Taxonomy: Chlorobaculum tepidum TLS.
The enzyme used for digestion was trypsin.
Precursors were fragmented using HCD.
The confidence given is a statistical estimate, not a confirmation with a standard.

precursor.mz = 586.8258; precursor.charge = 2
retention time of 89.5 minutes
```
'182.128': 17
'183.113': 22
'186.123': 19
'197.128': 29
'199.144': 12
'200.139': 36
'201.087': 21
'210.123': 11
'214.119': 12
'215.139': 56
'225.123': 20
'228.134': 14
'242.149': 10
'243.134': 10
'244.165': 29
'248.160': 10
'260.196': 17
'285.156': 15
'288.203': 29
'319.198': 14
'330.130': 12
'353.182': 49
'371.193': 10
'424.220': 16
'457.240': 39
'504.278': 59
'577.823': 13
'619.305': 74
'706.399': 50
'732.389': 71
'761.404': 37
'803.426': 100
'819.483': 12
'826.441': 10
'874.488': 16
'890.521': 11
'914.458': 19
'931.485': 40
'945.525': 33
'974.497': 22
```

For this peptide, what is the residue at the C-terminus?
Lysine (K).

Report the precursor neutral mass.
M = (m/z − 1.00728) × 2 = 1171.637 Da.

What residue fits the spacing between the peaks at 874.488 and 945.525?
The step is 71.037; alanine (A) has residue mass 71.037 and matches it.

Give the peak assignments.
248.16 (y2+), 319.20 (y3+), 761.40 (y7+), 874.49 (y8+), 945.53 (y9+), 228.13 (b2+), 210.12 (b2-H2O+), 200.14 (a2+), 577.82 (p-H2O++)

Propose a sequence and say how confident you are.
1) QVALAEEIATK (90%)
Probable co-eluting peptide: ELQALDSEIR [z=2] - 243.13 (b2+), 288.20 (y2+), 371.19 (b3+), 504.28 (y4+), 619.31 (y5+), 732.39 (y6+), 803.43 (y7+), 931.49 (y8+)